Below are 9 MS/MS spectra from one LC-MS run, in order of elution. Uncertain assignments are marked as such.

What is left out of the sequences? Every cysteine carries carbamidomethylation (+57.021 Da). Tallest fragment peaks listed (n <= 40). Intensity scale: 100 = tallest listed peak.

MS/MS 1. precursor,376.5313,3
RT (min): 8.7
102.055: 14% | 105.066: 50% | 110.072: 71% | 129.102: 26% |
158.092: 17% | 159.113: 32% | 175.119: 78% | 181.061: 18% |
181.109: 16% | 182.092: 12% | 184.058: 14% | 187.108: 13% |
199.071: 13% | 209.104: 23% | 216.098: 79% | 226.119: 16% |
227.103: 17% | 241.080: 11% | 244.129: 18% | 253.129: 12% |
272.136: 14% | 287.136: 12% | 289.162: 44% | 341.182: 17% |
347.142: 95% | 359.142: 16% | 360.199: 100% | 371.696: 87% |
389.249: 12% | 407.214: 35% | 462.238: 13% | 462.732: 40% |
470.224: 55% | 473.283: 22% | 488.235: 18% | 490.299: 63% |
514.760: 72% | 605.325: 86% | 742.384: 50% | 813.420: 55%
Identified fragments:
* 175.12 = y1 +R
* 389.25 = y3 +TI
* 490.30 = y4 +T
* 605.33 = y5 +D
* 742.38 = y6 +H
* 371.70 = y6++
* 813.42 = y7 +A
* 407.21 = y7++
* 514.76 = y9++ +SQ
* 187.11 = b2 +VS
* 158.09 = y1-NH3
* 462.24 = y8-H2O++
* 462.73 = y8-NH3++
* 253.13 = b5-H2O++
* 159.11 = a2
* 181.11 = int(AH-CO)
* 209.10 = int(AH)
* 216.10 = int(SQ)
* 287.14 = int(SQA)
* 110.07 = immonium H
Peptide candidates:
1. VSQAHDTTIR: near certain, 99%

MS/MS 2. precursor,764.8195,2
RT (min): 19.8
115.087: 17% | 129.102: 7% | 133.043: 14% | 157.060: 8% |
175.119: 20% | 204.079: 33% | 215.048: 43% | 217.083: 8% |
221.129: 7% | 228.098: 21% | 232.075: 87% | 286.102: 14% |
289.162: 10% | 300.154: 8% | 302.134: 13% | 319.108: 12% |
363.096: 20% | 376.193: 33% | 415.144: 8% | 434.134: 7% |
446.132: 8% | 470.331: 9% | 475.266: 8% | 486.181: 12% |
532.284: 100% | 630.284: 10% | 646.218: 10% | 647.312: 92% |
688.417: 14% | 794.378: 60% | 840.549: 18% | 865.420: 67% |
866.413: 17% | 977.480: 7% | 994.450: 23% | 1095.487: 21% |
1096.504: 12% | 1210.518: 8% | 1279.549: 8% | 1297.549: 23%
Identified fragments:
* 175.12 = y1 +R
* 289.16 = y2 +N
* 376.19 = y3 +S
* 475.27 = y4 +V
* 532.28 = y5 +G
* 647.31 = y6 +N[+0.9840]
* 794.38 = y7 +F
* 865.42 = y8 +A
* 994.45 = y9 +E
* 1095.49 = y10 +T
* 1210.52 = y11 +D
* 1297.55 = y12 +S
* 232.08 = b2 +AC
* 319.11 = b3 +S
* 434.13 = b4 +D
* 630.28 = y6-NH3
* 1279.55 = y12-H2O
* 646.22 = b6-H2O
* 204.08 = a2
* 217.08 = int(DT)
* 302.13 = int(TEA)
* 363.10 = int(CSD)
* 133.04 = immonium C(cam)
Peptide candidates:
1. ACSDTEAFN[+0.9840]GVSNR: near certain, 99%

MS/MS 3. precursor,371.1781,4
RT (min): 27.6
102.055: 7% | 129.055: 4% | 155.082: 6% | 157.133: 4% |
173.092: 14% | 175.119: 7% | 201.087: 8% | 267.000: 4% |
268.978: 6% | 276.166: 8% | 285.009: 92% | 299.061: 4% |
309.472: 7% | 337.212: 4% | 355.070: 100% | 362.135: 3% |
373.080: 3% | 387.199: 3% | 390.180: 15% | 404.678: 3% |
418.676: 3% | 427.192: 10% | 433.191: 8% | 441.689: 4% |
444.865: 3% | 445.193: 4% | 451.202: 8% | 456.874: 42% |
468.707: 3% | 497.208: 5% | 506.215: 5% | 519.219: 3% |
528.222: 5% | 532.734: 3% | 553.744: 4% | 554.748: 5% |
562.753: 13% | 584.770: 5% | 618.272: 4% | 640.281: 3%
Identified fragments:
* 175.12 = y1 +R
* 276.17 = y2 +T
* 528.22 = y8++
* 584.77 = y9++ +L
* 387.20 = y3-H2O
* 519.22 = y8-H2O++
* 640.28 = y10-H2O++
* 157.13 = a2
* 102.06 = immonium E
Peptide candidates:
1. IAELENQLQETR with a calcium ion in place of two protons (+37.947 Da) (unlocalised): toss-up, 40%

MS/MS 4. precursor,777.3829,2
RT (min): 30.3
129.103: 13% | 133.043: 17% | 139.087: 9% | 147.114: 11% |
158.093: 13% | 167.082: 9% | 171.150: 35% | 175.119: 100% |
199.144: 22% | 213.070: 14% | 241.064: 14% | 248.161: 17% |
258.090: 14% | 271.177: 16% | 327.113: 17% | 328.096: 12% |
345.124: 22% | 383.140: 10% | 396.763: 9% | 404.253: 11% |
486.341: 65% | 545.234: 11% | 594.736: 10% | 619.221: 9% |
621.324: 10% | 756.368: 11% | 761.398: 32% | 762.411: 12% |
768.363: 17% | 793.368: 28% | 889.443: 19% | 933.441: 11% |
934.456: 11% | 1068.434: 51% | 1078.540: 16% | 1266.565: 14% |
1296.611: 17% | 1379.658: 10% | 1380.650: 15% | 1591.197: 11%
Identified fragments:
* 175.12 = y1 +R
* 486.34 = y4 +VVL
* 761.40 = y6 +CD
* 933.44 = y8 +GD
* 199.14 = b2 +VV
* 621.32 = b6
* 793.37 = b8 +GD
* 1068.43 = b10 +CD
* 1266.57 = b12 +VV
* 1379.66 = b13 +L
* 158.09 = y1-NH3
* 271.18 = y2-NH3
* 171.15 = a2
* 133.04 = immonium C(cam)
* 1380.65 = b13 isotope
Peptide candidates:
1. VVTAVEGDCDVVLR + a sodium ion in place of a proton (+21.982 Da) (site open): long shot, 30%

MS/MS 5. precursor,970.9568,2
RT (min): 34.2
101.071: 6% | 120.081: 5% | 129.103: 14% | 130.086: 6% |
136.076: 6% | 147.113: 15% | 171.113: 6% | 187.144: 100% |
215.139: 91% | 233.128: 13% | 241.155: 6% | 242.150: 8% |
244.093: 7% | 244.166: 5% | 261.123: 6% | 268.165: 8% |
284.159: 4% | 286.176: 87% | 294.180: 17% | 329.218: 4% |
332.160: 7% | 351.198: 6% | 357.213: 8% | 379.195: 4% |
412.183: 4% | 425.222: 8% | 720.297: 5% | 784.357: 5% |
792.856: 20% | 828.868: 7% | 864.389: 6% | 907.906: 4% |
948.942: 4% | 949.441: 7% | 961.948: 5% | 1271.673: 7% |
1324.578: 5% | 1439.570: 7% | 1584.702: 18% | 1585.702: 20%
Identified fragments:
* 147.11 = y1 +K
* 294.18 = y2 +F
* 425.22 = y3 +M
* 1324.58 = y10
* 1584.70 = y12 +PY
* 792.86 = y12++
* 215.14 = b2 +TL
* 286.18 = b3 +A
* 357.21 = b4 +A
* 129.10 = y1-H2O
* 130.09 = y1-NH3
* 268.17 = b3-H2O
* 187.14 = a2
* 329.22 = a4
* 961.95 = prec-H2O++
* 233.13 = int(PY-CO)
* 261.12 = int(PY)
* 332.16 = int(APY)
* 101.07 = immonium Q
* 120.08 = immonium F
* 136.08 = immonium Y
* 1585.70 = y12 isotope
Peptide candidates:
1. TLAAPYAEEYKEQMFK + a sodium ion in place of a proton (+21.982 Da) (site open): toss-up, 40%

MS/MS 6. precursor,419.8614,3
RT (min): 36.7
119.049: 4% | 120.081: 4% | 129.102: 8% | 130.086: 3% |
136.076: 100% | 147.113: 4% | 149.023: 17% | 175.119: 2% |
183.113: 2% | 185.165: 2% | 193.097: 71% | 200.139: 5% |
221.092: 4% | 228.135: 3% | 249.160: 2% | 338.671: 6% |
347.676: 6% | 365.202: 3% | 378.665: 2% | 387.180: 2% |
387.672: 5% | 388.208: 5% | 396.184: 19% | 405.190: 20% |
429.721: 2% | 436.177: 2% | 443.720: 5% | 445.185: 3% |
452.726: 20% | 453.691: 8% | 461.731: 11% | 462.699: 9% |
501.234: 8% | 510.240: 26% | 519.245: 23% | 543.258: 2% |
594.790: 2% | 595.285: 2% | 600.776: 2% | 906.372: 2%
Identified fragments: none made
Peptide candidates: none found

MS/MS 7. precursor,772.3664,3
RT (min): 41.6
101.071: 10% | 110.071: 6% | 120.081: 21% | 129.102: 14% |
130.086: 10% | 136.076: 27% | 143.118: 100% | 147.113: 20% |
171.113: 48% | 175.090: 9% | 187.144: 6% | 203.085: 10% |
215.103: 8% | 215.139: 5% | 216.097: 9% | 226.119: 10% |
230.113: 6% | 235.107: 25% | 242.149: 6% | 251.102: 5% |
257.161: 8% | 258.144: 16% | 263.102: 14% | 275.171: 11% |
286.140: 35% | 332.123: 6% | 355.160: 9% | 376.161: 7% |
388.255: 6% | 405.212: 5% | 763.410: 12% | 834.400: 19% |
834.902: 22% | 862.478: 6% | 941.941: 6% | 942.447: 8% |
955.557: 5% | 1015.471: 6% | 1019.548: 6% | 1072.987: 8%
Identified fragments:
* 147.11 = y1 +K
* 275.17 = y2 +Q
* 388.26 = y3 +I
* 763.41 = y6 +NNF
* 862.48 = y7 +V
* 834.40 = y14++
* 941.94 = y16++ +SQ
* 1015.47 = y17++ +F
* 1072.99 = y18++ +D
* 171.11 = b2 +AV
* 286.14 = b3 +D
* 129.10 = y1-H2O
* 130.09 = y1-NH3
* 257.16 = y2-H2O
* 143.12 = a2
* 258.14 = a3
* 215.10 = int(VD)
* 216.10 = int(SQ)
* 226.12 = int(QP)
* 230.11 = int(TQ)
* 235.11 = int(FS)
* 242.15 = int(IQ)
* 263.10 = int(DF)
* 376.16 = int(NNF)
* 101.07 = immonium Q
* 120.08 = immonium F
* 834.90 = y14++ isotope
* 942.45 = y16++ isotope
Peptide candidates:
1. AVDFSQPQEAETQVNNFIQK with a sodium ion in place of a proton (+21.982 Da) (unlocalised): toss-up, 40%

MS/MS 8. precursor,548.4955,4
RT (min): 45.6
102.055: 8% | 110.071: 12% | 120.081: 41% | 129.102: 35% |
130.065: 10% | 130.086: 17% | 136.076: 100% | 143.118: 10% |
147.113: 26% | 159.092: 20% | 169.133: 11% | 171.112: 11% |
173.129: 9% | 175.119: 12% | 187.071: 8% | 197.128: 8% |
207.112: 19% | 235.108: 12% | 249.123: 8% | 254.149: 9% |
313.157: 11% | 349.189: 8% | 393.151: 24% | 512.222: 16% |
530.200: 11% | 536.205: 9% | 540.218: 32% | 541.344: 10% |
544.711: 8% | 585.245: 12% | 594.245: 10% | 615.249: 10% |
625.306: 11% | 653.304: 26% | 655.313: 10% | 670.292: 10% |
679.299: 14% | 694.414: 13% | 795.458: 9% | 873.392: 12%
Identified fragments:
* 147.11 = y1 +K
* 544.71 = y9++
* 594.25 = y10++ +V
* 679.30 = y12++ +GI
* 187.07 = b2 +EG
* 129.10 = y1-H2O
* 130.09 = y1-NH3
* 585.25 = y10-H2O++
* 670.29 = y12-H2O++
* 393.15 = b4-H2O
* 540.22 = b5-H2O
* 653.30 = b6-H2O
* 873.39 = b8-H2O
* 102.06 = a1
* 143.12 = int(GI-CO)
* 171.11 = int(GI)
* 110.07 = immonium H
* 120.08 = immonium F
* 136.08 = immonium Y
* 159.09 = immonium W
Peptide candidates:
1. EGSHFIYGIVSWGDQCGLK + a calcium ion in place of two protons (+37.947 Da) (site open): toss-up, 40%

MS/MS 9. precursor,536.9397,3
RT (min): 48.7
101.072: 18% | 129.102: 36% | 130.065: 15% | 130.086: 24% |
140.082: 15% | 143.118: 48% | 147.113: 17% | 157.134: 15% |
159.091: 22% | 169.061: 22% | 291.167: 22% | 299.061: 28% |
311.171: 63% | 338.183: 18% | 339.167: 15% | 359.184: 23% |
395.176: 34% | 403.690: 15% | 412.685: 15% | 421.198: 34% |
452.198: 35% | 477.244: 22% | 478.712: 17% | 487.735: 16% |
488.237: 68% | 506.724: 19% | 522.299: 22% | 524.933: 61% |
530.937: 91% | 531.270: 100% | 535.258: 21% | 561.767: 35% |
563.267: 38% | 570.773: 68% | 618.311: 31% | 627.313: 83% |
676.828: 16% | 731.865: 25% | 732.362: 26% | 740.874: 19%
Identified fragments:
* 147.11 = y1 +K
* 291.17 = y3 +SG
* 477.24 = y4 +W
* 478.71 = y8++
* 535.26 = y9++ +I
* 570.77 = y10++ +A
* 627.31 = y11++ +I
* 740.87 = y14++ +GGI
* 129.10 = y1-H2O
* 130.09 = y1-NH3
* 561.77 = y10-H2O++
* 618.31 = y11-H2O++
* 731.87 = y14-H2O++
* 732.36 = y14-NH3++
* 169.06 = b2-NH3
* 338.18 = b4-H2O
* 339.17 = b4-NH3
* 522.30 = b6-H2O
* 101.07 = a1
* 530.94 = prec-H2O+++
* 531.27 = prec-NH3+++
* 159.09 = immonium W
Peptide candidates:
1. QGGIIAIDNVLWSGK with a calcium ion in place of two protons (+37.947 Da); the site is not settled: very likely, 90%

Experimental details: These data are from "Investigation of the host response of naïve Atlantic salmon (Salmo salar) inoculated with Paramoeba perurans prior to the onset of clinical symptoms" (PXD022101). Sample from Salmo salar. Naive Atlantic salmon were challenged with the amoeba Paramoeba perurans, the cause of amoebic gill disease, and gill and serum were sampled from unchallenged controls and at 2, 3, 4, 7, 9, 11 and 14 days post-inoculation (four fish per timepoint). Label-free proteomics compared each timepoint with naive controls to characterise the early host immune response. This deposit holds serum runs only. Serum diluted in Tris/SDS buffer, reduced with DTT, FASP clean-up, iodoacetamide alkylation, trypsin digestion, C18 StageTip desalting; 60 min C18 nanoLC gradient, Q Exactive data-dependent top-12 HCD, label-free. Digestion was done with trypsin. Instrument used: Q Exactive. Fragmentation used: HCD.